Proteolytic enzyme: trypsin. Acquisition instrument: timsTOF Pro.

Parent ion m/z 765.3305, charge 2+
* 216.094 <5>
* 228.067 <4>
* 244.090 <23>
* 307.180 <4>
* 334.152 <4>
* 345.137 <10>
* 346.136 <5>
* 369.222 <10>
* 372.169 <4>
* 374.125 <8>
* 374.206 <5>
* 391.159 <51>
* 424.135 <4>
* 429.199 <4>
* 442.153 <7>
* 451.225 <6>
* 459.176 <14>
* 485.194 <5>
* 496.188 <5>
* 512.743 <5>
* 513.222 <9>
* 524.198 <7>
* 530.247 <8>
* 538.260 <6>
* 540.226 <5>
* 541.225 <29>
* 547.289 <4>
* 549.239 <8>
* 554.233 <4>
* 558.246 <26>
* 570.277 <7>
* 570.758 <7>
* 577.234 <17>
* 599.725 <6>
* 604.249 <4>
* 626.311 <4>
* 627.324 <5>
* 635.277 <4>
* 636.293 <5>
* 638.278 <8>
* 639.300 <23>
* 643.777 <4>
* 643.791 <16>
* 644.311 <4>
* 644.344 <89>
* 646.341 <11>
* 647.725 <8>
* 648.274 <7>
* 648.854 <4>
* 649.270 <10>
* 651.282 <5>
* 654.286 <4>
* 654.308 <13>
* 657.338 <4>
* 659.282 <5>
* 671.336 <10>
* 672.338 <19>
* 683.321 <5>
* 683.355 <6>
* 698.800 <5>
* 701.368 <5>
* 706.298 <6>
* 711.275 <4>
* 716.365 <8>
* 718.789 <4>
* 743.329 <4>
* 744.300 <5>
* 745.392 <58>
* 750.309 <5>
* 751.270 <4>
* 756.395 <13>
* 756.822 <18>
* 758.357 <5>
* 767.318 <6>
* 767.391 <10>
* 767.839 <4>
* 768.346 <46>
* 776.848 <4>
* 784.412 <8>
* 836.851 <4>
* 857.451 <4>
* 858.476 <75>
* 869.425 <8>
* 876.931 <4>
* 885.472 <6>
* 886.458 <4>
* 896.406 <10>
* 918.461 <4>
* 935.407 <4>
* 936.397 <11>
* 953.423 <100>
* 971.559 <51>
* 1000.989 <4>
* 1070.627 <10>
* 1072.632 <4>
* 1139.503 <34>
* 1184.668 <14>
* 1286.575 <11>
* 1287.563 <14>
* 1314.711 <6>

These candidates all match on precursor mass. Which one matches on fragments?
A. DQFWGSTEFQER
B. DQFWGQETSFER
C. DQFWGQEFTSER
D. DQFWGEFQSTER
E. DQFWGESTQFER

DQFWGQETSFER, choice B. Matched fragment ions of the b and y series: 8 for A, 12 for B, 10 for C, 8 for D and 9 for E.

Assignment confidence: almost certain, 99%
Assignments: 451.23 -> y(3) | 538.26 -> y(4) | 639.30 -> y(5) | 768.35 -> y(6) | 896.41 -> y(7) | 953.42 -> y(8) | 1139.50 -> y(9) | 1286.58 -> y(10) | 643.79 -> y(10)^2+ | 244.09 -> b(2) | 391.16 -> b(3) | 577.23 -> b(4) | 935.41 -> y(8)-H2O | 936.40 -> y(8)-NH3 | 635.28 -> y(10)-NH3^2+ | 698.80 -> y(11)-H2O^2+ | 374.13 -> b(3)-NH3 | 744.30 -> b(6)-H2O | 216.09 -> a(2) | 549.24 -> a(4) | 756.82 -> parent-NH3^2+